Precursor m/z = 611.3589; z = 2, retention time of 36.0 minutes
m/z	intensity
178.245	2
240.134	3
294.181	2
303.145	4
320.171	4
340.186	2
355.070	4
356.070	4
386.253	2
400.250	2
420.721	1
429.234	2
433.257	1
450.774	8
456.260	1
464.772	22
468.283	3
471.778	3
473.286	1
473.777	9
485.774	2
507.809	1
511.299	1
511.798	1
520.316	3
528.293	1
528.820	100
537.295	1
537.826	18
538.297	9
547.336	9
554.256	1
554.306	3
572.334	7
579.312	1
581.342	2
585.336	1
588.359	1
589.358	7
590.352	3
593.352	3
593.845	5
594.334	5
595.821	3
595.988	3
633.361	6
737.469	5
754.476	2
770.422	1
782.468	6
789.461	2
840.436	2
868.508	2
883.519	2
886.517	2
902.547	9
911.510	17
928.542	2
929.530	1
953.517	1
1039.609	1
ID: YRLRPLEKF, 99%
Monoisotopic mass: 1220.7030 Da
Matched intensity: 60%
Bonds covered: 6 of 8
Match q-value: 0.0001
Taxon: Homo sapiens
Measured neutral mass: 1220.703 Da
Ions assigned:
b8++ 528.820
b7++ 464.772
b7-NH3+ 911.510
y7+ 902.547
b4-NH3+ 572.334
b4+ 589.358
b6-NH3+ 782.468
y5+ 633.361
b2-NH3+ 303.145
b2+ 320.171
internal PLEK 468.283
b6++ 400.250
internal PLE 340.186
y2+ 294.181
y6+ 789.461
b7+ 928.542
b8-NH3+ 1039.609
b7-NH3++ 456.260
b3+ 433.257

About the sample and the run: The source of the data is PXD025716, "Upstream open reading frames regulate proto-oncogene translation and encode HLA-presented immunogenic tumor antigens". The sample material stems from Homo sapiens. Sample conditions: material: CD34-enriched hematopoietic progenitor cells from mobilized blood; clinical group: benign (no hematological malignancy); extract: HLA class I peptides (W6/32 immunoaffinity); method: nano-LC-MS/MS, Orbitrap Fusion Lumos, CID, positive. There was no protease digestion in this experiment. Fragmentation used: CID.